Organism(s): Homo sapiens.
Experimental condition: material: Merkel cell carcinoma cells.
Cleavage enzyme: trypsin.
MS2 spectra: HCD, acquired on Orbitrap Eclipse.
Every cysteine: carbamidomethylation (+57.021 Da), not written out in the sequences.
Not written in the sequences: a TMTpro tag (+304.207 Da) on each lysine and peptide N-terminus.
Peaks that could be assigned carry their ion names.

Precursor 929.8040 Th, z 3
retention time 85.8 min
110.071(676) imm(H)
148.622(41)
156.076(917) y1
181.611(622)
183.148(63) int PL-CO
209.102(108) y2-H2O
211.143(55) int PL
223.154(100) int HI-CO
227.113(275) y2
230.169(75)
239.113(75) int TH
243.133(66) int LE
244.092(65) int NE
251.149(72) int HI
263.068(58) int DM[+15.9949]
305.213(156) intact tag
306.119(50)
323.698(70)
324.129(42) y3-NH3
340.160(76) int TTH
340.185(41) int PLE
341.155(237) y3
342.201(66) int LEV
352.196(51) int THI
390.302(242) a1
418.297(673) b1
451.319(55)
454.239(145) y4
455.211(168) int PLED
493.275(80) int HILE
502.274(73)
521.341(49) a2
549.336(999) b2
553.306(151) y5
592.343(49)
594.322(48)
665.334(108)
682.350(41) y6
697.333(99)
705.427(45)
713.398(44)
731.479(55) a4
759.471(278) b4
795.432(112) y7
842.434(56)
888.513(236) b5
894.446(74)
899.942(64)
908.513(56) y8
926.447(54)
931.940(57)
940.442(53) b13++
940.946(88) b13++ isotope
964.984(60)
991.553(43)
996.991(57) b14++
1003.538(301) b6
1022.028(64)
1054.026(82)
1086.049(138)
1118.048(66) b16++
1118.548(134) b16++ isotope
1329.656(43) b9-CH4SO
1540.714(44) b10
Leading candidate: IMPLEDM[+15.9949]NEFTTHILEVINAH (secure, 99%)
Modified residues: oxidation on M7
Molecular formula: C117[13C]7H196N28[15N]2O38S2
Precursor mass error: -1.5 ppm
Matched intensity: 78%
Cleavages seen: 14 of 20
Source protein: Replication protein A 32 kDa subunit (RPA2, P15927)
Location: 146-166
Protein's organism: Homo sapiens
Measured neutral mass: 2786.390 Da
Cleavage: one end was not made by the enzyme
Order taken from the database: P3-L4, M7-F10, T11-H13